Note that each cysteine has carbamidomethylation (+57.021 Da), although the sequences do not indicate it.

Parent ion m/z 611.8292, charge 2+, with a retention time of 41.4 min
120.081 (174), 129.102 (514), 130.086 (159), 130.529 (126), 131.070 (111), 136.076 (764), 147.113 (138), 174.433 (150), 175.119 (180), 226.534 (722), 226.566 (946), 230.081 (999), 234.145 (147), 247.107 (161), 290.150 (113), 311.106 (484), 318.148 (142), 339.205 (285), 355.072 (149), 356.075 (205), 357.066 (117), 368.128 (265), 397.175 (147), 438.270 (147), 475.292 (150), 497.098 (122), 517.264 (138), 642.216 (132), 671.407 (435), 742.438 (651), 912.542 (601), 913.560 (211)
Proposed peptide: YM[Oxidation]GIAPVAAVSK - very strong, 99%
Mods: oxidation on M2; Monoisotopic mass: 1221.6427 Da; Error: +0.9 ppm; Matched intensity: 52%; Bond coverage: 7 of 11; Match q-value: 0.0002; From protein: 3-ketoacyl-CoA thiolase (FOMPIDRAFT_1028059, S8EJ84); Protein positions: 288-299; Precursor neutral mass: 1221.644 Da; Order not fixed by the main ion series: Y1-M2, P6-V7, A8-V10
Annotation: 129.10 = y1-H2O, 130.09 = y1-NH3, 136.08 = imm. Y, 147.11 = y1, 234.15 = y2, 247.11 = b2-CH4SO, 311.11 = b2, 318.15 = internal M[Oxidation]GI, 339.21 = internal GIAP, 368.13 = b3, 438.27 = internal PVAAV, 475.29 = y5, 671.41 = y7, 742.44 = y8, 912.54 = y10

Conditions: The sample comes from Fomitopsis pinicola. Protease used: trypsin. MS/MS acquired on Orbitrap Exploris 480.